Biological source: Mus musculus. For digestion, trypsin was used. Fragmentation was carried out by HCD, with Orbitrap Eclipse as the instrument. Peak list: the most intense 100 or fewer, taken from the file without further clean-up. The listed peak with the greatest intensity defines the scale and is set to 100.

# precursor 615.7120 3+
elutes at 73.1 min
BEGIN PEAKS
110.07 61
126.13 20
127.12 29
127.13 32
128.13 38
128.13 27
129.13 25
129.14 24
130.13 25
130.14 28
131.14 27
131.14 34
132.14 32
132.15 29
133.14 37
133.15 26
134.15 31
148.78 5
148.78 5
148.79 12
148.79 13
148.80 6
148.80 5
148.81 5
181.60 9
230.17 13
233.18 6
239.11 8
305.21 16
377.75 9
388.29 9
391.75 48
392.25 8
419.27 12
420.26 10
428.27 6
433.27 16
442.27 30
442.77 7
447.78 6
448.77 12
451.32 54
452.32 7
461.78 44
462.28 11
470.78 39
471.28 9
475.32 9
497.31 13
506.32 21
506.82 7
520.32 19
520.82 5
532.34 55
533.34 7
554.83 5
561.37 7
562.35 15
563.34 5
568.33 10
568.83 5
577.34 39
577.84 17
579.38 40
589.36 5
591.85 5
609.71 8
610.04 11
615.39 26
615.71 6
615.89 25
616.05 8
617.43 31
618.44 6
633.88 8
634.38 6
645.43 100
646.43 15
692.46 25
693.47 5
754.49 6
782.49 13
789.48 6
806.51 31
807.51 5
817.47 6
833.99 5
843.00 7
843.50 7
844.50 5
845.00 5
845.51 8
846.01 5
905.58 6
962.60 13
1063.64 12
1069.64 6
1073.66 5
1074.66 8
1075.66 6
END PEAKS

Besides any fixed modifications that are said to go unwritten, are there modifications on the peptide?
Yes: a TMTpro tag on the N-terminus and a TMTpro tag on K12.

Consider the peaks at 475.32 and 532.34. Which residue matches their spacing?
The residue mass of glycine (G) is 57.02, which matches the gap of 57.02.

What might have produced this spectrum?
[+304.2071]-GLGIHTGVNLQK[+304.2071] (confidence 99%)

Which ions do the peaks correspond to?
imm H: 110.07
reporter: 126.13
reporter: 127.12
reporter: 127.13
reporter: 128.13
reporter: 128.13
reporter: 129.13
reporter: 129.14
reporter: 130.13
reporter: 130.14
reporter: 131.14
reporter: 131.14
reporter: 132.14
reporter: 132.15
reporter: 133.14
reporter: 133.15
reporter: 134.15
int. HT: 239.11
intact tag: 305.21
b5^2+: 391.75
b5^2+ 13C: 392.25
b6-H2O^2+: 433.27
b6^2+: 442.27
b6^2+ 13C: 442.77
y1: 451.32
y1 13C: 452.32
b7-H2O^2+: 461.78
b7-H2O^2+ 13C: 462.28
b7^2+: 470.78
b7^2+ 13C: 471.28
b2: 475.32
b8^2+: 520.32
b8^2+ 13C: 520.82
b3: 532.34
b3 13C: 533.34
y2-H2O: 561.37
y2-NH3: 562.35
b9-H2O^2+: 568.33
b9-H2O^2+ 13C: 568.83
b9^2+: 577.34
b9^2+ 13C: 577.84
y2: 579.38
y8-H2O^2+: 591.85
parent-H2O^3+: 609.71
parent-NH3^3+: 610.04
parent^3+: 615.71
parent^3+ 13C: 616.05
a4: 617.43
a4 13C: 618.44
b10^2+: 633.88
b10^2+ 13C: 634.38
b4: 645.43
b4 13C: 646.43
y3: 692.46
y3 13C: 693.47
a5: 754.49
b5: 782.49
y4-NH3: 789.48
y4: 806.51
y4 13C: 807.51
y5: 905.58
y6: 962.60
y7: 1063.64

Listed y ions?
y1, y2, y3, y4, y5, y6 and y7.

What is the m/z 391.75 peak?
The peak at m/z 391.75 comes from b5^2+, that is, the first 5 residues (GLGIH), charge 2+.

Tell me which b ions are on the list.
b2, b3, b4, b5, b6, b7, b8, b9 and b10.